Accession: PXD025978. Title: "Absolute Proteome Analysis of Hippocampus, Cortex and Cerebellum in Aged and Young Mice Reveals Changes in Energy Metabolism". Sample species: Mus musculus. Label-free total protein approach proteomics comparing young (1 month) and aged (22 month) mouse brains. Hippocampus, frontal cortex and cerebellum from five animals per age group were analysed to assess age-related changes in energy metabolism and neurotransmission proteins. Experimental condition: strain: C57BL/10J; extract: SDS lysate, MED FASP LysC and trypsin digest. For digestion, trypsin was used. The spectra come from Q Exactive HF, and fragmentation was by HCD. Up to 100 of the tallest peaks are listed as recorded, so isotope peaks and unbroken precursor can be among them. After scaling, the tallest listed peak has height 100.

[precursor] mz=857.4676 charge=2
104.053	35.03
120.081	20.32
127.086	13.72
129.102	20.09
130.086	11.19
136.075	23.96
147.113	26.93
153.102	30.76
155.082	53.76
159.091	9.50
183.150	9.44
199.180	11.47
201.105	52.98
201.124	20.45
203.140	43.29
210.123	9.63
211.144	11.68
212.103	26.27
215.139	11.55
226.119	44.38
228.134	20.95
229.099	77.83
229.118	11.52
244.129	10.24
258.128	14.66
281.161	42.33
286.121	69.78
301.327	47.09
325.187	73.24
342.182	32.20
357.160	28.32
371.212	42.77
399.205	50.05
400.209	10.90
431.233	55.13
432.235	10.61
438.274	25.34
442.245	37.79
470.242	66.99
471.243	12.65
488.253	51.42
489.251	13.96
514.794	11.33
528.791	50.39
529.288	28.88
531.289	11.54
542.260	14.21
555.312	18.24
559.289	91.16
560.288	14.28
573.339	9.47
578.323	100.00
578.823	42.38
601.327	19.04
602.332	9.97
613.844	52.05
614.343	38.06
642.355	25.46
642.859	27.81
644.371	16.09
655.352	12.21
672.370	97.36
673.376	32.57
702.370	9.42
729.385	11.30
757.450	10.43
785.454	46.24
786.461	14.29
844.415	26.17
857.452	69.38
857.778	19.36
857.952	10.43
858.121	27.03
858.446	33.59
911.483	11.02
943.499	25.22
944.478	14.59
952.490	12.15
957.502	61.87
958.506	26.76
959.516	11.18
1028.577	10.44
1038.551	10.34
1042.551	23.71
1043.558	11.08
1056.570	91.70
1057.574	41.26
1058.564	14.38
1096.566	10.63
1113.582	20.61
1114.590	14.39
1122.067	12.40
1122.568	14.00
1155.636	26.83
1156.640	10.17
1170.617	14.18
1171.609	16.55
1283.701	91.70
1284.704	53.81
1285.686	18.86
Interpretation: IPNIYAIGDVVAGPMLA - 99%
PTMs: none
Bond coverage: 12 of 16
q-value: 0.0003
Taxon: Mus musculus
Measured neutral mass: 1712.921 Da
Termini: one end was not made by the enzyme
Residues the ladder does not order: I1-P2, G8-D9, P14-M15, L16-A17
Annotated peaks: 203.140 is y2 +LA; 431.233 is y4 +PM; 488.253 is y5 +G; 559.289 is y6 +A; 1042.551 is y11; 1113.582 is y12 +A; 211.144 is b2 +IP; 325.187 is b3 +N; 438.274 is b4 +I; 601.327 is b5 +Y; 672.370 is b6 +A; 785.454 is b7 +I; 957.502 is b9 +GD; 1056.570 is b10 +V; 1155.636 is b11 +V; 1283.701 is b13 +AG; 655.352 is b6-NH3; 1038.551 is b10-H2O; 183.150 is a2; 573.339 is a5; 644.371 is a6; 1028.577 is a10; 226.119 is AGP internal; 228.134 is VAG internal; 286.121 is GPM internal; 342.182 is PML internal; 357.160 is AGPM internal; 399.205 is GPML internal; 104.053 is imm(M); 136.075 is imm(Y); 400.209 is GPML internal+i; 432.235 is y4+i; 560.288 is y6+i; 602.332 is b5+i; 673.376 is b6+i; 786.461 is b7+i; 958.506 is b9+i; 959.516 is b9+2i; 1043.558 is y11+i; 1057.574 is b10+i; 1114.590 is y12+i; 1156.640 is b11+i; 1284.704 is b13+i